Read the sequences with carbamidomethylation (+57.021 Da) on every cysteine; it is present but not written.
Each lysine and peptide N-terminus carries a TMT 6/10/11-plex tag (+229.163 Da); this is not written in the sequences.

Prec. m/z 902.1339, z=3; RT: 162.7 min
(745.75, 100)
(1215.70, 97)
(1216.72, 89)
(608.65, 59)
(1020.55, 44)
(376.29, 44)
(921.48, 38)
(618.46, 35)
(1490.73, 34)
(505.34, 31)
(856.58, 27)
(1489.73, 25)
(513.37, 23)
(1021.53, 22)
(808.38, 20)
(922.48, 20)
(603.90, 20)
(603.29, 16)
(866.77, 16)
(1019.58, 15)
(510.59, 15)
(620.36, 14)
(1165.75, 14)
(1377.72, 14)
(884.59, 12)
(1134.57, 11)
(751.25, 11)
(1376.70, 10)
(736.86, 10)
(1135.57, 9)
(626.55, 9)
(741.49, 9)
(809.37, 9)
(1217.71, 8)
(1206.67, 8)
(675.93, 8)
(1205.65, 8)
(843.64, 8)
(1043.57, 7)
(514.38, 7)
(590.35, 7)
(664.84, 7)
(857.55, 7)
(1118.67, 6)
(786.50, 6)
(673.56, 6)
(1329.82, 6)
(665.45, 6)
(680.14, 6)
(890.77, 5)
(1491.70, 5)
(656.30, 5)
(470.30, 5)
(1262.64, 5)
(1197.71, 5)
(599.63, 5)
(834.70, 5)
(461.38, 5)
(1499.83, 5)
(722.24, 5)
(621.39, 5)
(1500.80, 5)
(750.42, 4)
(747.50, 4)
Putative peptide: SGMDMGIVNAGNLPVYDDIHK - 99%
Molecular formula: C112[13C]8H192N28[15N]2O36S2
Calculated mass: 2703.3766 Da
Precursor mass error: +1.2 ppm
Share of listed intensity explained: 76%
Protein: Methionine synthase (MTR, Q99707)
Taxon: Homo sapiens
Precursor neutral mass: 2703.380 Da
What each peak is:
| m/z | ion |
|---|---|
| 745.75 | b_13^2 |
| 1215.70 | y_8 |
| 1216.72 | y_8 isotope |
| 608.65 | y_8^2 |
| 1020.55 | b_8 |
| 376.29 | y_1 |
| 921.48 | b_7 |
| 505.34 | b_3 |
| 856.58 | y_5 |
| 1489.73 | b_13 |
| 513.37 | y_2 |
| 1021.53 | b_8 isotope |
| 808.38 | b_6 |
| 922.48 | b_7 isotope |
| 603.29 | b_10^2 |
| 1019.58 | y_6 |
| 510.59 | y_6^2 |
| 620.36 | b_4 |
| 1134.57 | b_9 |
| 751.25 | b_5 |
| 1376.70 | b_12 |
| 736.86 | b_13-18^2 or b_13-17^2 |
| 1135.57 | b_9 isotope |
| 626.55 | y_3 |
| 741.49 | y_4 |
| 809.37 | b_6 isotope |
| 1205.65 | b_10 |
| 514.38 | y_2 isotope |
| 664.84 | y_9^2 |
| 857.55 | y_5 isotope |
| 1118.67 | y_7 |
| 1262.64 | b_11 |
| 1197.71 | y_8-18 |
| 1499.83 | y_11 |
| 621.39 | b_4 isotope |
| 1500.80 | y_11 isotope |
| 750.42 | y_11^2 |

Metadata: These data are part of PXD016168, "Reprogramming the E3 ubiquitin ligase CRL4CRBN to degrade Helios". Sample species: Homo sapiens. Recorded for this sample: run type: fraction series; strain: Jurkat; material: cells; health: T-cell acute lymphoblastic leukemia cell line; time: 4 hours; tmt channels: vehicle (DMSO) x3, ALV1 1 µM, ALV2 1 µM; fraction: 24. The sample was digested using trypsin. MS/MS on Orbitrap Fusion Lumos, fragmentation by CID. Fragment m/z values are accurate only to about 0.5.